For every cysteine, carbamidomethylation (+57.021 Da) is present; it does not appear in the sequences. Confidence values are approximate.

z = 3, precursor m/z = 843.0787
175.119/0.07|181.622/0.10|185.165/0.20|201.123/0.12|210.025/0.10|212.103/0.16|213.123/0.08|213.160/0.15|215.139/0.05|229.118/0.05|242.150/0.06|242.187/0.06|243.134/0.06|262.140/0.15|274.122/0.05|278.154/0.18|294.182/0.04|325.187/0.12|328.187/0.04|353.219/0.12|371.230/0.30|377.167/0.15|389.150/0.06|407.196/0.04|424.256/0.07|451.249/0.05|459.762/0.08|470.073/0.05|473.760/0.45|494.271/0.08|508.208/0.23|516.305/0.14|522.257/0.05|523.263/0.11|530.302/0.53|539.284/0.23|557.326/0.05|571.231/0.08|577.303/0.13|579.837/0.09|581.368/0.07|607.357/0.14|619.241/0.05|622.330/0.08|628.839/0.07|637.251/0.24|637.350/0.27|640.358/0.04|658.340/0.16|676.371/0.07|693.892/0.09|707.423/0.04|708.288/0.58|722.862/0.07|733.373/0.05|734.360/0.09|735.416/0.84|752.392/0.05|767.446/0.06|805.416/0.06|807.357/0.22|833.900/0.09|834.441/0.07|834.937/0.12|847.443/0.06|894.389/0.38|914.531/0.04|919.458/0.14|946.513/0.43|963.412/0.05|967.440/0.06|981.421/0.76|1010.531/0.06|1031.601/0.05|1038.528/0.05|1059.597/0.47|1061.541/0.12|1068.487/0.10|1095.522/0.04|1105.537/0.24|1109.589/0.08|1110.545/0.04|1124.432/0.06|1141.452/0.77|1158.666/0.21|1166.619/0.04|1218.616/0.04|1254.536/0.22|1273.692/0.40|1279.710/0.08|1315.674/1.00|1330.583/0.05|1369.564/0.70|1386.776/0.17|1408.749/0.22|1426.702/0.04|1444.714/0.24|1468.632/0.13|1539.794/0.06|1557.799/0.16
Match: IVSGHLQPNLVDLCSSVAEMDDK
Confidence: 99%
Elemental formula: C106H175N29O38S2; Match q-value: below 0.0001; Precursor neutral mass: 2526.214 Da; Order not shown by the fragments: I1-V2, S3-H5, P8-N9, D22-K23
Peaks accounted for: 185.165 = a_2 | 201.123 = internal DL-28 | 212.103 = internal PN | 213.160 = b_2 | 229.118 = internal DL | 242.150 = internal LQ | 262.140 = y_2 | 274.122 = internal LC | 325.187 = internal PNL | 328.187 = internal LVD | 377.167 = y_3 | 389.150 = internal DLC | 424.256 = internal PNLV | 473.760 = b_9(2+) | 494.271 = b_5 | 508.208 = y_4 | 530.302 = b_10(2+) | 539.284 = internal PNLVD | 571.231 = y_10(2+) | 579.837 = b_11(2+) | 607.357 = b_6 | 619.241 = y_5-18 | 628.839 = b_12-17(2+) | 637.251 = y_5 | 637.350 = b_12(2+) | 693.892 = b_13(2+) | 707.423 = a_7 | 708.288 = y_6 | 735.416 = b_7 | 807.357 = y_7 | 894.389 = y_8 | 946.513 = b_9 | 963.412 = y_9-18 | 981.421 = y_9 | 1031.601 = a_10 | 1059.597 = b_10 | 1124.432 = y_10-17 | 1141.452 = y_10 | 1158.666 = b_11 | 1254.536 = y_11 | 1273.692 = b_12 | 1369.564 = y_12 | 1386.776 = b_13 | 1468.632 = y_13
Likely also present: KLEPIWNEVGLEMK, charge 2, m/z 843.45; its peaks: 242.187 = b_2 | 278.154 = y_2 | 371.230 = b_3 | 407.196 = y_3 | 577.303 = y_5 | 581.368 = b_5 | 676.371 = y_6 | 767.446 = b_6 | 805.416 = y_7 | 919.458 = y_8 | 1010.531 = b_8 | 1105.537 = y_9 | 1166.619 = b_10 | 1218.616 = y_10 | 1279.710 = b_11 | 1315.674 = y_11 | 1408.749 = b_12 | 1444.714 = y_12 | 1539.794 = b_13 | 1557.799 = y_13

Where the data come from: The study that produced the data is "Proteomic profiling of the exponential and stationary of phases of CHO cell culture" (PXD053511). Material from Cricetulus griseus was analysed. Conditions of this sample: strain: CHO-K1GS (non-antibody producing); material: cell pellet; medium: CD FortiCHO with 4 mM L-glutamine; treatment: cycloheximide before harvest; dose: 100 µg/ml for 5 min; time: 96 h (exponential phase). Enzyme used for proteolysis: trypsin. Spectra were acquired by HCD fragmentation; the instrument was Orbitrap Eclipse.